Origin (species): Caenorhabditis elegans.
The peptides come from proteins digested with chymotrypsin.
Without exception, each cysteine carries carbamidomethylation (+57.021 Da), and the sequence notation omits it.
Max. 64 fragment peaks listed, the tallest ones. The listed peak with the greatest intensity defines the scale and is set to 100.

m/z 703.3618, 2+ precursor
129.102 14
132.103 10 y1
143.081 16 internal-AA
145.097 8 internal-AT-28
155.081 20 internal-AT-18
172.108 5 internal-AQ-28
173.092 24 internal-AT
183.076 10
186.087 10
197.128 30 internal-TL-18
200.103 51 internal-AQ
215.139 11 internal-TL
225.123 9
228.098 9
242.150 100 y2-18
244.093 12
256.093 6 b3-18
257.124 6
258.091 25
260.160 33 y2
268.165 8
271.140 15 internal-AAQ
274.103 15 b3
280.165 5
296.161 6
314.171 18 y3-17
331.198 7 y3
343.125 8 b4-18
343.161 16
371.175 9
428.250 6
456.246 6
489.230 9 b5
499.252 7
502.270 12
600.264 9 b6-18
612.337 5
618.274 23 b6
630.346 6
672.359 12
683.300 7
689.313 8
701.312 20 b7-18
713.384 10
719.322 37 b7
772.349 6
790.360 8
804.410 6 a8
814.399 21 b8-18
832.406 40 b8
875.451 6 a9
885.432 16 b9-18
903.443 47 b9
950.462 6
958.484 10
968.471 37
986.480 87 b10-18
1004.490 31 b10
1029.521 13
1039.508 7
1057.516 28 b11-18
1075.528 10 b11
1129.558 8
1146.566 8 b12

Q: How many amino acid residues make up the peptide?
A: Number of residues: 14.

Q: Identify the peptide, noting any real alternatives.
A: DGTSKETLATAAQL (prob. 0.99)

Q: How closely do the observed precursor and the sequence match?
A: With a calculated m/z of 703.3621, the error comes to -0.4 ppm.

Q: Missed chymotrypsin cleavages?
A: Missed sites: 1, after L8.